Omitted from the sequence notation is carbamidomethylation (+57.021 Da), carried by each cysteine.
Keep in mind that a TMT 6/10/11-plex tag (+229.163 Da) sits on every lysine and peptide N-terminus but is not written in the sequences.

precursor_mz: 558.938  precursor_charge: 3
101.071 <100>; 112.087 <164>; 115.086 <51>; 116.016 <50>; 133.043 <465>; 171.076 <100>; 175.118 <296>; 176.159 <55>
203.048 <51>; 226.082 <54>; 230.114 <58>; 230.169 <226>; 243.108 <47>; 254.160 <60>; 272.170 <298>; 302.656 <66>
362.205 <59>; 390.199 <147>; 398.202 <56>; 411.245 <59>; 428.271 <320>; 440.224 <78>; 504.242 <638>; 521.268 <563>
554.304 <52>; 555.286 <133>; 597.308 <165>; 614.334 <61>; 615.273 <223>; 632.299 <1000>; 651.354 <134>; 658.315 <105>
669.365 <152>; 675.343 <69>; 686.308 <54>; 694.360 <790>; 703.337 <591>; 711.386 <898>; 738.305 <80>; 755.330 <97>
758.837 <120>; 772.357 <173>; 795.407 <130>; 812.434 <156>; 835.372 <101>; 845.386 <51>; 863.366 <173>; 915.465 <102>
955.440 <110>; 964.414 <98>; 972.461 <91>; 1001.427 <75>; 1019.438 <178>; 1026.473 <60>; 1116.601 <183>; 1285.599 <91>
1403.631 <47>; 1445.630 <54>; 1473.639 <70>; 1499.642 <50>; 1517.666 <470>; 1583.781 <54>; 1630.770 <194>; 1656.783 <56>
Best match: CNQACTPGERPR (confidence 99%)
Theoretical neutral mass: 1673.7929 Da
Cleavages seen: 10 of 11
Source protein: ZP domain-containing protein (NEMVEDRAFT_v1g204836, A7S0C9)
Protein positions: 239-250
Precursor neutral mass: 1673.792 Da
Residues the ladder does not order: G8-E9
Identified fragments:
101.071 <100> = immonium Q; 112.087 <164> = immonium R-NH3; 115.086 <51> = ?; 116.016 <50> = ?; 133.043 <465> = immonium C(cam); 171.076 <100> = ?; 175.118 <296> = y1; 176.159 <55> = ?
203.048 <51> = ?; 226.082 <54> = ?; 230.114 <58> = ?; 230.169 <226> = tag ion; 243.108 <47> = internal-NQ; 254.160 <60> = y2-H2O; 272.170 <298> = y2; 302.656 <66> = ?
362.205 <59> = a1; 390.199 <147> = b1; 398.202 <56> = ?; 411.245 <59> = y3-NH3; 428.271 <320> = y3; 440.224 <78> = internal-PGER; 504.242 <638> = b2; 521.268 <563> = ?
554.304 <52> = ?; 555.286 <133> = ?; 597.308 <165> = y5-NH3; 614.334 <61> = y5; 615.273 <223> = b3-NH3; 632.299 <1000> = b3; 651.354 <134> = ?; 658.315 <105> = ?
669.365 <152> = ?; 675.343 <69> = a4; 686.308 <54> = b4-NH3; 694.360 <790> = y6-NH3; 703.337 <591> = b4; 711.386 <898> = y6; 738.305 <80> = ?; 755.330 <97> = ?
758.837 <120> = ?; 772.357 <173> = ?; 795.407 <130> = y7-NH3; 812.434 <156> = y7; 835.372 <101> = a5; 845.386 <51> = ?; 863.366 <173> = b5; 915.465 <102> = ?
955.440 <110> = y8-NH3; 964.414 <98> = b6; 972.461 <91> = y8; 1001.427 <75> = ?; 1019.438 <178> = ?; 1026.473 <60> = y9-NH3; 1116.601 <183> = ?; 1285.599 <91> = y11
1403.631 <47> = b10; 1445.630 <54> = ?; 1473.639 <70> = ?; 1499.642 <50> = ?; 1517.666 <470> = ?; 1583.781 <54> = ?; 1630.770 <194> = ?; 1656.783 <56> = ?

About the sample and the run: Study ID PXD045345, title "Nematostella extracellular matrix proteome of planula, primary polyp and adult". This one is from Nematostella vectensis. Sample details: material: decellularized mesoglea (extracellular matrix). Digestion enzyme: trypsin. Acquisition was done on Q Exactive.